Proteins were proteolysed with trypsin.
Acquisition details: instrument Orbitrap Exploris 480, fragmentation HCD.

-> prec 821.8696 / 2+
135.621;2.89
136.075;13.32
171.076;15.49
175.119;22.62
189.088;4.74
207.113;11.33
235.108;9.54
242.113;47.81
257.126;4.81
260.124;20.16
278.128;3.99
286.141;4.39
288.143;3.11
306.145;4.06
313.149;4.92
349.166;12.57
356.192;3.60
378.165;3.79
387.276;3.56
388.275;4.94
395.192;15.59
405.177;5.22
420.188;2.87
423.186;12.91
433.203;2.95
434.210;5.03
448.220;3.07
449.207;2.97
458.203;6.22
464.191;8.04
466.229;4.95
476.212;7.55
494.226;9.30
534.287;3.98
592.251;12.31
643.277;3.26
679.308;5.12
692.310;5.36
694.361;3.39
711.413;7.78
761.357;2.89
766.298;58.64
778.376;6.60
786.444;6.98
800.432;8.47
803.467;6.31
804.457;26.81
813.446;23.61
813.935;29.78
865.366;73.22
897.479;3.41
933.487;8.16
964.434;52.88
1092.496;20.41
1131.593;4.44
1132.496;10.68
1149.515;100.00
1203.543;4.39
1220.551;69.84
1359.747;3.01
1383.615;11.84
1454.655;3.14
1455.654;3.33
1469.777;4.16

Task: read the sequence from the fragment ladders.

Precursor m/z = 821.8696, charge = 2+, neutral mass = 1641.725 Da.

y series from the C-terminal end, starting value H2O + H+ (19.018):
y1 175.119: +156.101 = R
y2 278.128: +103.009 = C
y3 349.166: +71.038 = A
y4 464.191: +115.025 = D
y5 592.251: +128.060 = Q
y(n) 766.298: +174.047 = a gap that fits A + C, or S + S (order open)
y(n) 865.366: +99.068 = V
y(n) 964.434: +99.068 = V
y(n) 1092.496: +128.062 = Q
y(n) 1149.515: +57.019 = G
y(n) 1220.551: +71.036 = A
y(n) 1383.615: +163.064 = Y
y(n) 1454.655: +71.040 = A
Final y -> MH+: 188.08 = a gap that fits G + M, or S + T (order open)

b series, read from the N-terminus, beginning at a proton (1.007):
b2 189.088: +188.081 = a gap that fits G + M, or S + T (order open)
b3 260.124: +71.036 = A
b4 423.186: +163.062 = Y
b5 494.226: +71.040 = A
b7 679.308: +185.082 = a gap that fits A + N, or G + Q (order open)
b8 778.376: +99.068 = V

Combined: <188.081>AYAGQVV<174.047>QDACR. These steps give only the mass of each gap.

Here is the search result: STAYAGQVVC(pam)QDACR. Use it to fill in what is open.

- ST: calculated 188.080, observed 188.081
- C(pam): calculated 174.046, observed 174.047
Peptide mass: 1641.724 Da (calculated).

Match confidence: probable
Peak assignments: immonium Y 136.075, b2-H2O 171.076, y1 175.119, b2 189.088, internal-AY-CO 207.113, internal-AY 235.108, b3-H2O 242.113, internal-AGQ 257.126, b3 260.124, y2 278.128, internal-AYA 306.145, y3 349.166, internal-AGQV 356.192, a4 395.192, b4-H2O 405.177, internal-YAGQ 420.188, b4 423.186, y4 464.191, a5 466.229, b5-H2O 476.212, b5 494.226, y5 592.251, b7 679.308, y12++ 692.310, y6 766.298, b8 778.376, y7 865.366, y8 964.434, y9 1092.496, y10-NH3 1132.496, y10 1149.515, y11 1220.551, y12 1383.615, y13 1454.655, y13 isotope 1455.654